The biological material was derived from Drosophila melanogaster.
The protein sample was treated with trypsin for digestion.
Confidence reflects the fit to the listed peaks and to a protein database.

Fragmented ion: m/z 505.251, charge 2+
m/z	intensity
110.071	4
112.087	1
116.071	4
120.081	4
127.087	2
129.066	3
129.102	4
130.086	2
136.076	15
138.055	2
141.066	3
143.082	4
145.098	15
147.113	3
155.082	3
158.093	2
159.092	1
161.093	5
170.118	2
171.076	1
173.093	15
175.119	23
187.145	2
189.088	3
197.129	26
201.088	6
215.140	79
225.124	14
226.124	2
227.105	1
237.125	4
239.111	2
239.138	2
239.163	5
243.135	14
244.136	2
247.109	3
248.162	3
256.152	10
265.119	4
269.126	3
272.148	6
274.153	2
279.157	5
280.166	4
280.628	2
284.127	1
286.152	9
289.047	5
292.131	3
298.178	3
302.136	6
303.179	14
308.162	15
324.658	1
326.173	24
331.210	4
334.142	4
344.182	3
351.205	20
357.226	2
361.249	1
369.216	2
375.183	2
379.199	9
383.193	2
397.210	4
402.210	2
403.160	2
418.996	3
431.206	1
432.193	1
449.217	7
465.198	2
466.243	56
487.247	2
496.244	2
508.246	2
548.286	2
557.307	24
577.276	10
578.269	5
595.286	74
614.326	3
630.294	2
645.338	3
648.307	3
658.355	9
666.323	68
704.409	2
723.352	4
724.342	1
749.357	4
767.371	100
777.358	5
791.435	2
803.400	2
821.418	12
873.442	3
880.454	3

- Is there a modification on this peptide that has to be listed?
  Modifications to report: none.

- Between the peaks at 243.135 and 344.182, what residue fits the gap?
  The gap is 101.047, which matches threonine (T), residue mass 101.048.

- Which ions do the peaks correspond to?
  y6: 767.371
a2: 215.140
y4: 595.286
y5: 666.323
y3: 466.243
b3-H2O: 326.173
y1: 175.119
int(TA-CO): 145.098
Y immonium: 136.076
int(TA): 173.093
b2: 243.135
y2: 303.179
b2-H2O: 225.124
y4-H2O: 577.276
y2-NH3: 286.152
y3-NH3: 449.217
int(TAE): 302.136
int(AE): 201.088
b4-H2O: 397.210
y6-H2O: 749.357
y5-H2O: 648.307
int(YQ): 292.131
y7: 880.454
int(TA-H2O): 155.082
b3: 344.182
precursor-H2O(2+): 496.244
y1-NH3: 158.093
y6-H2O(2+): 375.183
int(TAEY): 465.198
y5-H2O(2+): 324.658
int(TAE-H2O): 284.127
R-NH3 immonium: 112.087

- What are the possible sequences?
  ELTAEYQR [99%]